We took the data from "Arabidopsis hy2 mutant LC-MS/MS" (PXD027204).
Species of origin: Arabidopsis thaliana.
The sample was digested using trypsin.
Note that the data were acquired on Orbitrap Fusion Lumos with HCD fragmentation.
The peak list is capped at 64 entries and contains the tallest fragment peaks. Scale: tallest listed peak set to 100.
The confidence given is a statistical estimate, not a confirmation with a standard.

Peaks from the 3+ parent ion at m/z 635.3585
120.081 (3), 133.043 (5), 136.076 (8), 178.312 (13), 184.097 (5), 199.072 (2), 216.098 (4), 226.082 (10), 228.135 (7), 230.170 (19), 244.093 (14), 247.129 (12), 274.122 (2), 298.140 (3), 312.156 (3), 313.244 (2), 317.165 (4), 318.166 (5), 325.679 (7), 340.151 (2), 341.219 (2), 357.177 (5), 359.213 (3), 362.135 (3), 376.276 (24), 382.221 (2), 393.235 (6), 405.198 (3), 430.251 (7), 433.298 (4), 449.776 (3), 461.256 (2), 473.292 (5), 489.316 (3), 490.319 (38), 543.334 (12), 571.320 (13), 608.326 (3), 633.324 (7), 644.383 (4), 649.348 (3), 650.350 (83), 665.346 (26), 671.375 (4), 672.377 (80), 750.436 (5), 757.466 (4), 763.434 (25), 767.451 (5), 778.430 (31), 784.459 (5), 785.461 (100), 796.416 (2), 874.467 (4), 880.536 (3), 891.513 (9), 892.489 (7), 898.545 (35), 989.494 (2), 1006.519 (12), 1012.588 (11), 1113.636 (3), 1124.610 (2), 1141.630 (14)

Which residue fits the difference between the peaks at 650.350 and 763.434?
The residue matching the gap of 113.084 is leucine or isoleucine (L/I), residue mass 113.084.

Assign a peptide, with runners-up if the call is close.
[TMT6plex]-EALELLNELC[Carbamidomethyl]NK[TMT6plex]
Probability correct: 99%

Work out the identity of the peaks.
y1	376.276
y2	490.319
y3	650.350
y3 2+	325.679
y4	763.434
y4 2+	382.221
y6	1006.519
b1	359.213
b2	430.251
b3	543.334
b4	672.377
b5	785.461
b6	898.545
b7	1012.588
b8	1141.630
y2-NH3	473.292
y3-NH3	633.324
y3-NH3 2+	317.165
y5-H2O	874.467
y6-NH3	989.494
b5-H2O	767.451
b6-H2O	880.536
b8-NH3	1124.610
a4	644.383
a5	757.466
a8	1113.636
int. NE-CO	216.098
int. NE-H2O	226.082
int. LN	228.135
int. NE	244.093
int. LC[Carbamidomethyl]	274.122
int. LLN	341.219
int. LNE	357.177
imm(C(cam))	133.043
intact tag	230.170

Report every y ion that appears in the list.
y1, y2, y3, y4 and y6.

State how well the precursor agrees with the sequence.
The calculated m/z equals 635.3570; accordingly, the error equals +2.4 ppm.

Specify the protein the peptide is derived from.
Pentatricopeptide repeat-containing protein At1g09900 (At1g09900, Q3EDF8), residues 572 to 583 (other genes whose proteins hold it: 2).